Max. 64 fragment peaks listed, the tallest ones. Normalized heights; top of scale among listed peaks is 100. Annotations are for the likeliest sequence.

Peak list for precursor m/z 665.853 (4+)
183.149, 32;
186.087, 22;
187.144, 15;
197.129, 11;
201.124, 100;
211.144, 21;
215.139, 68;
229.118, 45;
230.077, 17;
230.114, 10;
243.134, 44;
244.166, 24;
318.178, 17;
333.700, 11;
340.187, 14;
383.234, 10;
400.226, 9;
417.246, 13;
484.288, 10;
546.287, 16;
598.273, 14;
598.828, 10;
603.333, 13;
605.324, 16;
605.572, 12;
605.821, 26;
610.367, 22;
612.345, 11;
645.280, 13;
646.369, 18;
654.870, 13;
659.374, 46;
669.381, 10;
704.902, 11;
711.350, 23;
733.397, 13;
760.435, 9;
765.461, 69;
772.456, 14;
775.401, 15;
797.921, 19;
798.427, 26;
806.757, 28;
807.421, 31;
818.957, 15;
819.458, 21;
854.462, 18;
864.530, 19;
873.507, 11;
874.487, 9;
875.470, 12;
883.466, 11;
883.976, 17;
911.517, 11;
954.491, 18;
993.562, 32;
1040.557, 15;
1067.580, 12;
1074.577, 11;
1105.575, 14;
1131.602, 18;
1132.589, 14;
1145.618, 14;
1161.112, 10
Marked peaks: y_5 = 646.369, y_8 = 993.562, y_12^2+ = 733.397, y_13^2+ = 797.921, y_14^2+ = 854.462, y_19^2+ = 1161.112, y_20^3+ = 806.757, y_20^4+ = 605.324, b_2 = 243.134, b_3 = 340.187, b_6 = 711.350, y_10-17^2+ = 603.333, a_2 = 215.139, PLEEE internal = 598.273, y_20^4+ iso1 = 605.572, y_20^4+ iso2 = 605.821, y_13^2+ iso1 = 798.427
Candidates:
1) LEPLEEEIIEENTKPHIMLVQR (confidence 90%)
PTMs: none
Formula: C117H194N30O38S
Bond coverage: 8 of 21
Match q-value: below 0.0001
Taxon: Mus musculus
Observed mass: 2659.383 Da
Residues whose order the peaks leave open: L1-E2, L4-E6, E7-I8, E11-K14, P15-I17, M18-R22

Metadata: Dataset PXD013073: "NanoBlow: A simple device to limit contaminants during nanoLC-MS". The sample was taken from Mus musculus. Sample details: material: brain tryptic digest; dose: 100 ng peptide injected. Digest: trypsin. Acquired on Q Exactive with HCD.